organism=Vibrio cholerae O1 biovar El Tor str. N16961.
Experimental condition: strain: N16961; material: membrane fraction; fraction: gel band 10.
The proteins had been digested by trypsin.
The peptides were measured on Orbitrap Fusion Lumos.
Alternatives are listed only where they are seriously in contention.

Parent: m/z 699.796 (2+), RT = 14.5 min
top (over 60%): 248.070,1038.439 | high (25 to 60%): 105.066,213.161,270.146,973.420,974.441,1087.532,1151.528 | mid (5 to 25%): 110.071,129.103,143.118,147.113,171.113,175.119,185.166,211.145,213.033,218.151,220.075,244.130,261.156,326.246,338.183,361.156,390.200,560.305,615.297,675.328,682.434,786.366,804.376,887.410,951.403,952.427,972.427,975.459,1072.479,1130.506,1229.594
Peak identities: 147.113 y1 +K | 218.151 y2 +A | 560.305 y6 | 675.328 y7 +D | 804.376 y8 +E | 951.403 y9 +M[+15.9949] | 1038.439 y10 +S | 1151.528 y11 +L | 248.070 b2 +SC[+57.0215] | 361.156 b3 +L | 129.103 y1-H2O | 786.366 y8-H2O | 887.410 y9-CH4SO | 974.441 y10-CH4SO | 1087.532 y11-CH4SO | 220.075 a2
Peptide: SC[+57.0215]LSM[+15.9949]EDGGDIAK
Estimated confidence: high
Modifications: carbamidomethylation on C2 and oxidation on M5
Formula: C54H91N15O24S2
Bond coverage: 8 of 12
Source protein: Flagellar secretion chaperone FliS (fliS, Q9KQ65)
Species: Vibrio cholerae